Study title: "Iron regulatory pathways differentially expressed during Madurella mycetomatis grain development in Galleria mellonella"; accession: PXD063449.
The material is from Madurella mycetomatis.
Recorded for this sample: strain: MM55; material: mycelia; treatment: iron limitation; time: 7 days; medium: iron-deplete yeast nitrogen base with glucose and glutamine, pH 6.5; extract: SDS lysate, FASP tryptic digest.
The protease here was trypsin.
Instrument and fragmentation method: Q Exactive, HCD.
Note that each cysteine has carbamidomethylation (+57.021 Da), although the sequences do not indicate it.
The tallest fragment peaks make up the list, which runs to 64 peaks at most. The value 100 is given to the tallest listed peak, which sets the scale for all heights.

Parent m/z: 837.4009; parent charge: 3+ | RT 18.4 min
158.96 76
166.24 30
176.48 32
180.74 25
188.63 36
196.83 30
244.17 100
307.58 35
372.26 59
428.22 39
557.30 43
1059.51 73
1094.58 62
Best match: AAERPVQGAGGGASGNADGDEEAAKPK
Certainty: 60%
Close rivals: none of these (40%)
Measured neutral mass: 2509.181 Da
Peak annotations:
158.96 76 unknown
166.24 30 unknown
176.48 32 unknown
180.74 25 unknown
188.63 36 unknown
196.83 30 unknown
244.17 100 y2
307.58 35 unknown
372.26 59 y3
428.22 39 b4
557.30 43 unknown
1059.51 73 y10
1094.58 62 unknown